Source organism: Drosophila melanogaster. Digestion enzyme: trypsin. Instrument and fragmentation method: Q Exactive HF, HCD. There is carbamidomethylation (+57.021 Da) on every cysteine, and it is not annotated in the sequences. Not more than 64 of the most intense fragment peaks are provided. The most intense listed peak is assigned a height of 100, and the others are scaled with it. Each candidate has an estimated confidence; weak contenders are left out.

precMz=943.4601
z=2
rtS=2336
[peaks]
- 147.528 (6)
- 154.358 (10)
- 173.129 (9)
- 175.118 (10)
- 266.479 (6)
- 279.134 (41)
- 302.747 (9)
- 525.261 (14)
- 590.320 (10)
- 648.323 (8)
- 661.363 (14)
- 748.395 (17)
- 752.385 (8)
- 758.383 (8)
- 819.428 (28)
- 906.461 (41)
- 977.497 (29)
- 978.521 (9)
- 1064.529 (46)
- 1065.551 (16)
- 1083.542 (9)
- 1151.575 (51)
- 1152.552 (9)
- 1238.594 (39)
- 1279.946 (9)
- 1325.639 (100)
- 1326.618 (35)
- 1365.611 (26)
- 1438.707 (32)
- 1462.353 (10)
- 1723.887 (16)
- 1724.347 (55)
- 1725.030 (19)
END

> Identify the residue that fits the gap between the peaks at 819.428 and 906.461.
Observed 87.033, residue mass 87.032, matched to serine (S).

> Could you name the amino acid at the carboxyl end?
Arginine (R)

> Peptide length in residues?
Length: 21 residues.

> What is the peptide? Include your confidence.
ATTSSLSSSSASASASASVAR
Assignment confidence: almost certain
Also possible: none found

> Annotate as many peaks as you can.
175.118  y1
590.320  y6
661.363  y7
748.395  y8
819.428  y9
906.461  y10
977.497  y11
1064.529  y12
1151.575  y13
1238.594  y14
1325.639  y15
1438.707  y16
648.323  b7
1365.611  b16-H2O

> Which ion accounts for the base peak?
m/z 1325.639 is identified as y15, representing the last 15 residues (SSSSASASASASVAR), charge 1+.

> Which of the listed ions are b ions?
b7.